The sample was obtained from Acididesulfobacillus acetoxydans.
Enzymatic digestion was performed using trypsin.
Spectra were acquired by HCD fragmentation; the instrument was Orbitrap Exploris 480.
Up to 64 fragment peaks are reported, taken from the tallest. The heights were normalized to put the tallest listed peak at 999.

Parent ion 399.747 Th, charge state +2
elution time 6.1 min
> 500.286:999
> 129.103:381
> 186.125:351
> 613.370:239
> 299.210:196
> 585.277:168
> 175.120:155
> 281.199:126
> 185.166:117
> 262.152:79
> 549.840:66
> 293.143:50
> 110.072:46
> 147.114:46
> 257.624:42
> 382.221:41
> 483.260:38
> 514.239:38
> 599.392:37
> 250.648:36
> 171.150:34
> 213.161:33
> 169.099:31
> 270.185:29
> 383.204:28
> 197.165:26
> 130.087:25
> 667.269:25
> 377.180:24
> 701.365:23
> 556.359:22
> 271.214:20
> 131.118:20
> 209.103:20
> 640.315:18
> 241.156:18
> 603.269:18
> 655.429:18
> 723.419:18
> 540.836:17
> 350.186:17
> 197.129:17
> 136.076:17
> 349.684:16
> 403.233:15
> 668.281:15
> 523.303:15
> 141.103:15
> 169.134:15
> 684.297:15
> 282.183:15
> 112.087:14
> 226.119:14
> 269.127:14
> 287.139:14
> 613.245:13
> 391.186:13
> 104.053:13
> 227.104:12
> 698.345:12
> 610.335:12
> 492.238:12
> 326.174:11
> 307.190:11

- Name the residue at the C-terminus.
  Arginine [R].

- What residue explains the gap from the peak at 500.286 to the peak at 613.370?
  Difference 113.084, in line with leucine or isoleucine (L/I) (residue mass 113.084).

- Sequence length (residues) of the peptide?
  A total of 7 residues.

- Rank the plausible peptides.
  #1 GKIPVER: 0.95

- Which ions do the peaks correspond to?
  imm(R-NH3) = 112.087; b2-NH3 = 169.099; int PV-CO = 169.134; y1 = 175.120; b2 = 186.125; int PV = 197.129; y4 2+ = 250.648; a3 = 271.214; b3-H2O = 281.199; b3-NH3 = 282.183; y2-NH3 = 287.139; b3 = 299.210; y5 2+ = 307.190; int PVE = 326.174; y3 = 403.233; y4-NH3 = 483.260; y4 = 500.286; y5 = 613.370

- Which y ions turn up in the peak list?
  y1, y3, y4 and y5.

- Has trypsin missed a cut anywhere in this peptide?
  The missed-cleavage count is 1, with no cut after K2.

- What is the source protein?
  tRNA pseudouridine synthase A (truA, A0A8S0VVW8), residues 212 to 218.

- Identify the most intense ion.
  m/z 500.286 is y4: the last 4 residues (PVER), charge 1+.